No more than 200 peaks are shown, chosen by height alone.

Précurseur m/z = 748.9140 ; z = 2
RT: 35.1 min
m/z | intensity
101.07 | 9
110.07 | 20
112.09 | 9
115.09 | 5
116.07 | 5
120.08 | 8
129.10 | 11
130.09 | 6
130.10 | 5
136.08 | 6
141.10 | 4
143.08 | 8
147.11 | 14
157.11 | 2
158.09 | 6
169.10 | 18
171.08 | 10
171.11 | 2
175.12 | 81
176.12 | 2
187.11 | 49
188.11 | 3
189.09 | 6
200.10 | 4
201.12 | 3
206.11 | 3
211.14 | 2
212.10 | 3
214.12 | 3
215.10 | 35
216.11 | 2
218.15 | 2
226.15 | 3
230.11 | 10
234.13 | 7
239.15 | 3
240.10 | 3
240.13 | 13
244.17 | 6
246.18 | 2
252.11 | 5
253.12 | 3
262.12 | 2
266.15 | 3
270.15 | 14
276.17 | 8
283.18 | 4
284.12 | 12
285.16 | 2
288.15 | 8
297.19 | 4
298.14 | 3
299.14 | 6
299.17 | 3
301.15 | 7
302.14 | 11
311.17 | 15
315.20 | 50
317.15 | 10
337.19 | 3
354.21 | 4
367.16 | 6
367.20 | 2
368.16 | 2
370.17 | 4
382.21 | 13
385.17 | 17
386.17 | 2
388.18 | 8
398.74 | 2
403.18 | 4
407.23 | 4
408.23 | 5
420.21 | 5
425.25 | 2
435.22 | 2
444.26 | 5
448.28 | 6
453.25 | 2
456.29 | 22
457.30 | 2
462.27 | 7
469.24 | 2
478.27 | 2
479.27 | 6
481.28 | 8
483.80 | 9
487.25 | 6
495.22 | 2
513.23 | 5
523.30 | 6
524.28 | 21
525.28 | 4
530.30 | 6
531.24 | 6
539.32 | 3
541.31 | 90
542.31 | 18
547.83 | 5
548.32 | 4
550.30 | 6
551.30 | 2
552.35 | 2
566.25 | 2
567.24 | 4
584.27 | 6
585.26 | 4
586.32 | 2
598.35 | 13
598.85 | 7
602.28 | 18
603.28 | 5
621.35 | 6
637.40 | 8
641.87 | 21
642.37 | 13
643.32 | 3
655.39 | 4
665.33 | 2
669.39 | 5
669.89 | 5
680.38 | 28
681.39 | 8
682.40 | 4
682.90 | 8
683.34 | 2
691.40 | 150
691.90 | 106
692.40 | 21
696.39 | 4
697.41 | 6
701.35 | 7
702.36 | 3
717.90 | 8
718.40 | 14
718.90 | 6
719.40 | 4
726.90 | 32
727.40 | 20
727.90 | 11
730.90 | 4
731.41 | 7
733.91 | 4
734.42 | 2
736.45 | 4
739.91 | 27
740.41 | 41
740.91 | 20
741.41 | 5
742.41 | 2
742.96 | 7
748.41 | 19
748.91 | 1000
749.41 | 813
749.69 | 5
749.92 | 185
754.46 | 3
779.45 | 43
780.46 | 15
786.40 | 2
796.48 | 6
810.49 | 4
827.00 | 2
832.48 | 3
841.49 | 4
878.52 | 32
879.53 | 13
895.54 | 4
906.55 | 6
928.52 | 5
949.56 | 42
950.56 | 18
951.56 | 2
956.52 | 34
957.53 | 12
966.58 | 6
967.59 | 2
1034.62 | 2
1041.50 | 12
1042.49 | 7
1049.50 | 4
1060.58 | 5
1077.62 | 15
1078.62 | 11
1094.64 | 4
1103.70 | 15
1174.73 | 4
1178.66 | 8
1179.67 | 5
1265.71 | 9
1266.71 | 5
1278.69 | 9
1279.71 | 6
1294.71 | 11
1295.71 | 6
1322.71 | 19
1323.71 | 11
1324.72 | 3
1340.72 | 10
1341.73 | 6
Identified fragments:
175.12 → y1 +R
276.17 → y2 +T
444.26 → y4 +PA
541.31 → y5 +P
697.41 → y6 +R
796.48 → y7 +V
398.74 → y7^2
895.54 → y8 +V
448.28 → y8^2
966.58 → y9 +A
483.80 → y9^2
1094.64 → y10 +Q
547.83 → y10^2
598.35 → y11^2 +T
641.87 → y12^2 +S
691.40 → y13^2 +V
215.10 → b2 +DV
302.14 → b3 +S
403.18 → b4 +T
531.24 → b5 +Q
602.28 → b6 +A
701.35 → b7 +V
956.52 → b9 +VR
1322.71 → b13
157.11 → y1-H2O
158.09 → y1-NH3
523.30 → y5-H2O
524.28 → y5-NH3
680.38 → y6-NH3
779.45 → y7-NH3
878.52 → y8-NH3
949.56 → y9-NH3
1077.62 → y10-NH3
539.32 → y10-NH3^2
1178.66 → y11-NH3
284.12 → b3-H2O
385.17 → b4-H2O
513.23 → b5-H2O
584.27 → b6-H2O
683.34 → b7-H2O
187.11 → a2
928.52 → a9
1294.71 → a13
739.91 → precursor-H2O^2
740.41 → precursor-NH3^2
748.91 → precursor^2
141.10 → int. PA-CO
169.10 → int. PA
171.08 → int. ST-H2O
171.11 → int. AV
189.09 → int. ST
200.10 → int. QA
212.10 → int. TQ-H2O
230.11 → int. TQ
266.15 → int. PPA
270.15 → int. PAT
288.15 → int. VST
299.14 → int. STQ-H2O
299.17 → int. QAV
301.15 → int. TQA
317.15 → int. STQ
388.18 → int. STQA
101.07 → Imm-Q
112.09 → Imm-R-NH3
176.12 → y1 M+1
188.11 → a2 M+1
216.11 → b2 M+1
386.17 → b4-H2O M+1
525.28 → y5-NH3 M+1
542.31 → y5 M+1
548.32 → y10^2 M+1
598.85 → y11^2 M+1
603.28 → b6 M+1
642.37 → y12^2 M+1
681.39 → y6-NH3 M+1
691.90 → y13^2 M+1
692.40 → y13^2 M+2
740.91 → precursor-NH3^2 M+1
741.41 → precursor-NH3^2 M+2
749.41 → precursor^2 M+1
749.92 → precursor^2 M+2
780.46 → y7-NH3 M+1
879.53 → y8-NH3 M+1
950.56 → y9-NH3 M+1
951.56 → y9-NH3 M+2
957.53 → b9 M+1
967.59 → y9 M+1
1078.62 → y10-NH3 M+1
1179.67 → y11-NH3 M+1
1295.71 → a13 M+1
1323.71 → b13 M+1
1324.72 → b13 M+2
Peptide call: DVSTQAVVRPPATR 99%
Precursor error: +1.8 ppm
Backbone bonds with an ion: 12 of 13
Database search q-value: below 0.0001
Neutral mass: 1495.813 Da
Residues the ladder does not order: P11-A12

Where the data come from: Organism: Drosophila melanogaster. The proteins were cleaved with trypsin. Acquisition details: instrument Q Exactive, fragmentation HCD.